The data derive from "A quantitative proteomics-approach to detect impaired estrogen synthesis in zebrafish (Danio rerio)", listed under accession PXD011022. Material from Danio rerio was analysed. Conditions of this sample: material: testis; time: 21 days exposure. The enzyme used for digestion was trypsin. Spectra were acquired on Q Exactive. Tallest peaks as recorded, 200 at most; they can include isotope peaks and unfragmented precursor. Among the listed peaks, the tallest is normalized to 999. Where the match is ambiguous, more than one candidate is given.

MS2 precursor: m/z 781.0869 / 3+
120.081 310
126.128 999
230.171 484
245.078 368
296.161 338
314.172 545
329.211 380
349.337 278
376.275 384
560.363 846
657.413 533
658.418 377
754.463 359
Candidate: (+42.01)-ASLLDEILFETAGQGPPPSK(+229.16)
Chance of being right: 90%
Runners-up: none
Modified residues: acetylation on the N-terminus and a TMT 6/10/11-plex tag on K20
Chemical formula: C103[13C]4H170N23[15N]O34
Monoisotopic mass: 2340.2416 Da
Matched intensity: 96%
Backbone bonds with an ion: 5 of 19
Taxon: Danio rerio
Neutral mass: 2340.239 Da
Order not fixed by the main ion series: A1-L3, L4-G15, P18-S19
Assigned peaks: 120.081 -> F immonium, 126.128 -> reporter, 230.171 -> intact tag, 245.078 -> int DE, 296.161 -> b3-18, 314.172 -> b3, 329.211 -> y4^2, 376.275 -> y1, 560.363 -> y3, 657.413 -> y4, 658.418 -> y4 iso1, 754.463 -> y5